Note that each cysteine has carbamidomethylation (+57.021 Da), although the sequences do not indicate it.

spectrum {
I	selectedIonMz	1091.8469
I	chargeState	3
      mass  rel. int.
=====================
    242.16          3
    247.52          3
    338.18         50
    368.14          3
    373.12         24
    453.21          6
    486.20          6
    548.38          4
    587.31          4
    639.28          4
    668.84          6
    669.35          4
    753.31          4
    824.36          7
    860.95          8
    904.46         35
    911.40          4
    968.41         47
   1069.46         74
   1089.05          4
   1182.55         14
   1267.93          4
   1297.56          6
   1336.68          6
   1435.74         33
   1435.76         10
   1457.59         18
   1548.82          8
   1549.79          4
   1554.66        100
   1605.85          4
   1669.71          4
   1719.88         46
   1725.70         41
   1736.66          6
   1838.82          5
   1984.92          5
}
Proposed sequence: KAFKEHYPATYVIGNPCDITGSANADDYR (0.99)
Molecular formula: C144H213N39O47S
Bonds covered: 18 of 28
Organism: Nitrososphaera viennensis
Order not shown by the fragments: K1-Y7, P8-T10, A25-D26, Y28-R29
Fragment ions:
338.18 → y2
453.21 → y3
639.28 → y5
753.31 → y6
824.36 → y7
911.40 → y8
968.41 → y9
1069.46 → y10
1182.55 → y11
1297.56 → y12
1457.59 → y13
1554.66 → y14
1725.70 → y16
1838.82 → y17
904.46 → b7
587.31 → b10 2+
1336.68 → b11
668.84 → b11 2+
1435.74 → b12
1548.82 → b13
1605.85 → b14
1719.88 → b15
373.12 → int(PCD)
486.20 → int(PCDI)

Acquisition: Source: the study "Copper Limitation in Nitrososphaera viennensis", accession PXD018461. This one is from Nitrososphaera viennensis EN76. The protease here was trypsin. The mass spectrometer was Q Exactive Plus. Fragments with a clear isotope pattern were recalculated as singly charged ions.